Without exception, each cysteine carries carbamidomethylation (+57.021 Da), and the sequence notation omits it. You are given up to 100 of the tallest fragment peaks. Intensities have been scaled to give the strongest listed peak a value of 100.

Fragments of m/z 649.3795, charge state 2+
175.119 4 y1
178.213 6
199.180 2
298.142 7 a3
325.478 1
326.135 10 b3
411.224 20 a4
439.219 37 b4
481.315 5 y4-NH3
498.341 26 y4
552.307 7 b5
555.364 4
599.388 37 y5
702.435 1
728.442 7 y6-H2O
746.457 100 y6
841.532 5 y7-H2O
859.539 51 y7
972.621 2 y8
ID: (pyro)-QDVLLFTPILR
Probability: 0.99
Lower-ranked matches: -
Modified residues: cyclisation to pyroglutamate on the N-terminus | Mass error: +0.2 ppm | Cleavages seen: 6 of 10 | Organism: Trichoplusia ni | Neutral mass: 1296.744 Da

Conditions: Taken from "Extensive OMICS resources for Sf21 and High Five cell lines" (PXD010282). Species in the dataset: Spodoptera frugiperda and Trichoplusia ni. Recorded for this sample: strain: High Five; material: cells; extract: tryptic peptides, high pH reversed-phase prefractionated; method: MaxQuant Andromeda peak list, HCD FTMS. Protease: trypsin. The peak lists were processed by MaxQuant, which moves fragments of known charge to their 1+ m/z.